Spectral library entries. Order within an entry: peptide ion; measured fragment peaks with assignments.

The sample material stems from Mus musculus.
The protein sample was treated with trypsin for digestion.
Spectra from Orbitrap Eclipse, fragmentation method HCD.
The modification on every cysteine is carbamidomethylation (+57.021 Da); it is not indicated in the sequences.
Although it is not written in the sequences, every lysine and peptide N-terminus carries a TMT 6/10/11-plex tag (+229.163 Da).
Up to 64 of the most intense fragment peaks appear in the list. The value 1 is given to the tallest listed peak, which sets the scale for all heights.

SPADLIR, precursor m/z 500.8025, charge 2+
110.071 0.236
112.087 0.029 [R-NH3 immonium]
115.087 0.032
116.071 0.046
120.081 0.045
136.076 0.053
141.102 0.023 [internal PA-CO]
156.113 0.047
158.092 0.081 [y1-NH3]
169.097 0.022 [internal PA]
173.149 0.045
175.119 0.568 [y1]
175.156 0.019
176.160 0.039
181.575 0.048
186.153 0.041
188.159 0.046
193.634 0.029
199.180 0.065 [internal LI-CO]
201.123 0.032 [internal DL-CO]
227.175 0.035 [internal LI]
229.118 0.021 [internal DL]
230.170 0.572 [intact tag]
247.197 0.026
248.181 0.063
271.176 0.083 [y2-NH3]
284.124 0.209 [internal PAD]
287.192 0.020
288.203 0.048 [y2]
289.207 0.136 [a1]
315.259 0.048
317.202 0.255 [b1]
343.254 0.057
353.145 0.020
366.250 0.028
367.229 0.043
369.213 0.070
376.276 0.096
384.261 0.026 [y3-NH3]
397.208 0.115 [internal PADL]
401.287 0.464 [y3]
457.297 0.029 [a3]
458.281 0.027
485.292 0.080 [b3]
489.360 0.046
510.292 0.034 [internal PADLI]
516.314 0.040 [y4]
528.334 0.039
543.329 0.023
559.329 0.020
574.304 0.027
587.351 0.035 [y5]
600.319 1.000 [b4]
622.303 0.025
640.341 0.048
667.377 0.040 [y6-NH3]
684.403 0.191 [y6]
713.403 0.301 [b5]
771.435 0.072
825.448 0.027
828.457 0.026
842.472 0.140
843.471 0.185
845.482 0.169
Confidence: very high

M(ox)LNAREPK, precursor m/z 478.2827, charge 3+
110.071 0.191
112.087 0.063 [R-NH3 immonium]
115.087 0.069
175.119 0.070
183.149 0.069
188.159 0.069
211.119 0.058
229.167 0.067
230.170 0.805 [intact tag]
237.168 0.110 [y2²⁺]
241.129 0.058
248.180 0.084
260.204 0.062
285.212 0.067
313.207 0.197
319.210 0.052
372.281 0.157
376.275 0.450 [y1]
377.205 0.077 [b1]
384.240 0.171
398.296 0.051
413.234 0.059
413.288 0.080
414.583 0.281
426.291 0.193 [b2-CH4SO]
430.261 0.176
433.271 0.052
433.591 0.233
434.763 0.180
442.263 0.299
448.761 0.072
456.950 0.762 [p-CH4SO³⁺]
470.310 0.158
472.279 0.109 [y6²⁺]
473.328 1.000 [y2]
499.285 0.071
499.783 0.073
506.293 0.186
512.339 0.061
528.821 0.177 [y7²⁺]
540.334 0.354 [b3-CH4SO]
570.340 0.147
579.373 0.069
583.376 0.060
584.360 0.165 [y3-H2O]
597.346 0.068
597.846 0.104
602.371 0.140 [y3]
605.858 0.242
606.358 0.481
607.863 0.432
611.371 0.179 [b4-CH4SO]
617.300 0.121
628.397 0.125
727.418 0.080
730.383 0.083
741.444 0.068 [y4-NH3]
750.445 0.144
827.436 0.057
879.487 0.061
1052.583 0.157
1054.580 0.167
1058.603 0.145
1060.597 0.153
Confidence: very high

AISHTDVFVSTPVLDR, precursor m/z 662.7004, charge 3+
110.071 0.336 [H immonium]
120.081 0.087 [F immonium]
158.092 0.033 [y1-NH3]
169.133 0.090 [internal PV-CO]
175.119 0.284 [y1]
197.128 0.092 [internal PV]
217.082 0.044 [internal TD]
219.149 0.052 [internal VF-CO]
225.098 0.023 [internal SH]
230.170 0.125 [intact tag]
238.082 0.038
247.144 0.030 [internal VF]
248.181 0.027
273.119 0.041 [y2-NH3]
273.212 0.048 [a1]
290.146 0.027 [y2]
296.692 0.027
301.207 0.131 [b1]
305.697 0.180
310.212 0.039 [internal PVL]
310.690 0.055 [b4-H2O²⁺]
319.695 0.177 [b4²⁺]
337.151 0.025
347.216 0.097
348.205 0.036
356.221 0.029
361.213 0.104 [b5-H2O²⁺]
370.219 0.130 [b5²⁺]
376.276 0.046
382.734 0.103
386.203 0.058 [y3-NH3]
386.297 0.048 [a2]
403.230 0.035 [y3]
405.719 0.099
414.291 0.201 [b2]
418.727 0.391 [b6-H2O²⁺]
425.239 0.046 [internal PVLD]
427.732 1.000 [b6²⁺]
454.264 0.096
463.269 0.126
468.261 0.043 [b7-H2O²⁺]
473.328 0.050 [a3]
477.266 0.130 [b7²⁺]
483.313 0.098 [b3-H2O]
501.323 0.501 [b3]
502.298 0.023 [y4]
527.798 0.023
528.299 0.023
550.800 0.029 [b8²⁺]
582.325 0.065 [y5-NH3]
599.351 0.184 [y5]
610.387 0.046 [a4]
638.382 0.082 [b4]
656.373 0.026
700.399 0.053 [y6]
743.404 0.026
787.430 0.272 [y7]
854.456 0.081 [b6]
886.498 0.182 [y8]
1033.567 0.158 [y9]
1132.635 0.049 [y10]
1133.638 0.053 [y10 13C]
1247.661 0.033 [y11]
1248.664 0.044 [y11 13C]
Confidence: very high